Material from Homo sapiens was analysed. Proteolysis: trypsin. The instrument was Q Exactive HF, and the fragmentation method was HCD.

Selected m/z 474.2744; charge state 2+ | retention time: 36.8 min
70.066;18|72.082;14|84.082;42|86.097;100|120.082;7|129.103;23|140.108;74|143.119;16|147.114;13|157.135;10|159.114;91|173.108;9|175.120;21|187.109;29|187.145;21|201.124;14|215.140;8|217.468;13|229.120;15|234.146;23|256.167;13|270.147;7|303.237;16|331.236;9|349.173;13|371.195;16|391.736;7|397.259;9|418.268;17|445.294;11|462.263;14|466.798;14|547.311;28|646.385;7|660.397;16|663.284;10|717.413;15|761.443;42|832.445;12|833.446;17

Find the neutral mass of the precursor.
946.534 Da, found by subtracting 1.00728 from the m/z and multiplying the difference by 2.

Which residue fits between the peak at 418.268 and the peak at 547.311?
Observed 129.043, residue mass 129.043, matched to glutamate (E).

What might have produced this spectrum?
SVTLESK[+56.0262]K, probability 0.90

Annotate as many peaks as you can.
* 86.097 = imm L/I
* 159.114 = a2
* 84.082 = imm K-17
* 761.443 = y6
* 187.109 = b2
* 547.311 = y4
* 129.103 = y1-18
* 187.145 = internal TL-28
* 418.268 = y3
* 660.397 = y5
* 201.124 = internal VT
* 72.082 = imm V
* 147.114 = y1
* 331.236 = y2
* 215.140 = internal TL
* 270.147 = b3-18